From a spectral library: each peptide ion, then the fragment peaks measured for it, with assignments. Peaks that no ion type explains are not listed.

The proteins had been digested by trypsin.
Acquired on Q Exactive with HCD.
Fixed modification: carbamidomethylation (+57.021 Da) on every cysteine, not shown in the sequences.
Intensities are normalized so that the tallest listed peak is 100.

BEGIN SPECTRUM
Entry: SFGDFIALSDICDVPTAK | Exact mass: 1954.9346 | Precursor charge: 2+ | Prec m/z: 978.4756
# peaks
120.081 56 (imm. F)
129.103 17 (y1-H2O+)
147.113 22 (y1+)
207.113 25 (a2+)
235.108 21 (b2+)
320.125 19 (int. FGD)
389.147 17 (b4-H2O+)
407.157 25 (b4+)
416.251 100 (y4+)
515.324 19 (y5+)
536.214 16 (b5-H2O+)
554.223 16 (b5+)
1105.524 32 (y10+)
1218.606 22 (y11+)
1289.647 48 (y12+)
END SPECTRUM
Chance of being right: 0.99

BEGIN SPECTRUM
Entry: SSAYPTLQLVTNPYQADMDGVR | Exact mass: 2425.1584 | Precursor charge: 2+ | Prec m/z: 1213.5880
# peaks
136.076 23 (imm. Y)
175.119 10 (y1+)
199.108 4 (int. PT)
228.099 19 (b3-H2O+)
246.108 20 (b3+)
331.209 34 (y3+)
409.176 11 (b4+)
440.252 29 (int. PTLQ)
553.338 19 (int. PTLQL)
577.275 20 (y5+)
652.403 12 (int. PTLQLV)
692.301 4 (y6+)
702.347 10 (b7-H2O+)
720.354 8 (b7+)
763.341 11 (y7+)
848.416 7 (b8+)
891.399 10 (y8+)
943.484 4 (b9-H2O+)
961.503 8 (b9+)
1009.505 12 (y18++)
1054.475 9 (y9+)
1151.521 100 (y10+)
1265.565 38 (y11+)
1366.610 77 (y12+)
1465.680 43 (y13+)
1560.732 14 (y14-H2O+)
1578.754 35 (y14+)
1689.772 11 (y15-NH3+)
1706.820 28 (y15+)
1819.897 7 (y16+)
2017.996 23 (y18+)
END SPECTRUM
Chance of being right: 0.99